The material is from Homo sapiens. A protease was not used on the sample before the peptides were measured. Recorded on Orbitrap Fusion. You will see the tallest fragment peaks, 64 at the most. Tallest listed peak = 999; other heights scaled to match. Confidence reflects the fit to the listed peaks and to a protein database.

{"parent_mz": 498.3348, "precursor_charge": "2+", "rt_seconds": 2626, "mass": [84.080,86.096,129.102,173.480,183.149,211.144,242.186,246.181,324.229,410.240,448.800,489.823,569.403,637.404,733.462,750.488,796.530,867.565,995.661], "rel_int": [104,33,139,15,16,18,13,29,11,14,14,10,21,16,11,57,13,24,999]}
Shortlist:
#1 KAVQPLLKV - 0.90
Chemical formula: C47H86N12O11
Intensity explained: 85%
Bond coverage: 5 of 8
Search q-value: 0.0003
From protein: Fanconi anemia group I protein (FANCI, Q9NVI1)
Order taken from the database: V3-Q4, P5-L6, K8-V9
Fragment assignments: 84.080 -> imm. K-NH3, 86.096 -> imm. L/I, 246.181 -> y2, 410.240 -> b4-NH3, 489.823 -> precursor-NH3²⁺, 569.403 -> y5, 637.404 -> b6, 733.462 -> b7-NH3, 750.488 -> b7, 796.530 -> y7, 867.565 -> y8, 995.661 -> precursor